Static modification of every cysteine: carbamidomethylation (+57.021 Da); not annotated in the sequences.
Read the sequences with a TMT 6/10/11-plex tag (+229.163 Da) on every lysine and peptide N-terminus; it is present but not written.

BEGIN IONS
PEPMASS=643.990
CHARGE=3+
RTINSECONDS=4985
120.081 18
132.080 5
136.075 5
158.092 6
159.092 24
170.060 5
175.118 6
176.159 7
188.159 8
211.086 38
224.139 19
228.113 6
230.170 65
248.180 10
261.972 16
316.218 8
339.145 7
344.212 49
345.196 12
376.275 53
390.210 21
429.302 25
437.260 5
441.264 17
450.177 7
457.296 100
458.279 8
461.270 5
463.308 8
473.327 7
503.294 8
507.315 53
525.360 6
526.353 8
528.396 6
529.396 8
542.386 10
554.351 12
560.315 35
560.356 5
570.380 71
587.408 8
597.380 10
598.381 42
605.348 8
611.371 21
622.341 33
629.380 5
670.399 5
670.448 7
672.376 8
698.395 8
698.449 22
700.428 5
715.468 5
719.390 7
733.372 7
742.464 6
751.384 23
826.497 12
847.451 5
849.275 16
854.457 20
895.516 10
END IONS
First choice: NLLQQS(ph)WEDMK, confident, 99%
Chemical formula: C76[13C]8H135N18[15N]2O27PS; Intensity explained: 50%; Cleavages seen: 8 of 10; Protein match: Disks large homolog 5 (DLG5, Q8TDM6); Species: Homo sapiens; Measured neutral mass: 1928.948 Da
Assigned peaks:
159.092: immonium W
230.170: cleaved tag
316.218: a1
344.212: b1
376.275: y1
429.302: a2
457.296: b2
507.315: y2
542.386: a3
570.380: b3
622.341: y3
733.372: y4-H2O
751.384: y4
826.497: b5
895.516: b6-H3PO4

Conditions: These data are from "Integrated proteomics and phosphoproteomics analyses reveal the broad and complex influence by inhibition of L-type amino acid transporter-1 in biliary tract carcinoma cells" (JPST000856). The sample was sourced from Homo sapiens. Conditions of this sample: strain: KKU-213; material: biliary tract cancer cells; extract: IMAC phosphopeptide enrichment. Cleavage enzyme: trypsin. Instrument of acquisition: Q Exactive.